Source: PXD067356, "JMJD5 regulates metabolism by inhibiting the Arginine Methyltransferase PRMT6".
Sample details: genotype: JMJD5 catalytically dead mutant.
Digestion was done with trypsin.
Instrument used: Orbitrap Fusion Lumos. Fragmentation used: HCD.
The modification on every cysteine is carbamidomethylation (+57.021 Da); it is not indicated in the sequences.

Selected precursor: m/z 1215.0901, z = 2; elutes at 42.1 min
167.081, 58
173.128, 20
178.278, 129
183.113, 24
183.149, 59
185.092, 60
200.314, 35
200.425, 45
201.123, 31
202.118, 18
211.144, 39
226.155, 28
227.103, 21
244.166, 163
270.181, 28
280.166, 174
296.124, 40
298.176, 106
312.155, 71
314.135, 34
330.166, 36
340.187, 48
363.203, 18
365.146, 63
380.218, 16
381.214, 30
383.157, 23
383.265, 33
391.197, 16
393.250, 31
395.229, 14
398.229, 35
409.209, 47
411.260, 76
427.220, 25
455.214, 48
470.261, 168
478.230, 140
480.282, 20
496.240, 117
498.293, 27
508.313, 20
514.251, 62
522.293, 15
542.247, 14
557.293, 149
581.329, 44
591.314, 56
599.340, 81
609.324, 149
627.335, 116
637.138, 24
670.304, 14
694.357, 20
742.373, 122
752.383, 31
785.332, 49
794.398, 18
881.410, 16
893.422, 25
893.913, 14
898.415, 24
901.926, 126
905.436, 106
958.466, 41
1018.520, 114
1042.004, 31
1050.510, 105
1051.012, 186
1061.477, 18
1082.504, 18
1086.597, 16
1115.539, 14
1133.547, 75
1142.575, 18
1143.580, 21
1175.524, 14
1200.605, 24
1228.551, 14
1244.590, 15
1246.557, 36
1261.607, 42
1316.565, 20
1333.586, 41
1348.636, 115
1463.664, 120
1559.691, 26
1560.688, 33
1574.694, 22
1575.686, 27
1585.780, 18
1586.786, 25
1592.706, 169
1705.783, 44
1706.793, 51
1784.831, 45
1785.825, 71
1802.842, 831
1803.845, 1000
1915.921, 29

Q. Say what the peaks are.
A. y2 +PK (244.17), y4 +PE (470.26), y5 +S (557.29), y7 +NA (742.37), y8 +Y (905.44), y9 +L (1018.52), y10 +D (1133.55), y11 +Q (1261.61), y12 +S (1348.64), y13 +D (1463.66), y14 +E (1592.71), y15 +I (1705.78), y16 +P (1802.84), y16^2 (901.93), y17 +L (1915.92), y17^2 (958.47), y19^2 +PS (1050.51), b2 +LS (201.12), b3 +E (330.17), b4 +P (427.22), b5 +S (514.25), b6 +L (627.34), y2-H2O (226.16), y10-H2O (1115.54), y11-NH3 (1244.59), y14-H2O (1574.69), y14-NH3 (1575.69), y16-NH3 (1785.83), y19-NH3^2 (1042.00), b2-H2O (183.11), b3-H2O (312.16), b4-H2O (409.21), b5-H2O (496.24), b6-H2O (609.32), b16-NH3 (1784.83), a2 (173.13), a6 (599.34), int PS-H2O (167.08), int LP-CO (183.15), int PS (185.09), int LP (211.14), int EP (227.10), int PSL-H2O (280.17), int SEP-H2O (296.12), int PSL (298.18), int SEP (314.14), int PIE (340.19), int LYN (391.20), int PSLP (395.23), int SLPI (411.26), int PIED (455.21), int PSLPI (508.31), int PIEDS (542.25), int PIEDSQ (670.30), y19^2 iso1 (1051.01), y15 iso1 (1706.79), y16 iso1 (1803.85)

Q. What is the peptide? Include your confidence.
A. LSEPSLPIEDSQDLYNASPEPK - 0.99

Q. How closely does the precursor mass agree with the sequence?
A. Theoretical m/z 1215.0896; mass error +0.4 ppm.

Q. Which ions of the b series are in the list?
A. b2, b3, b4, b5 and b6.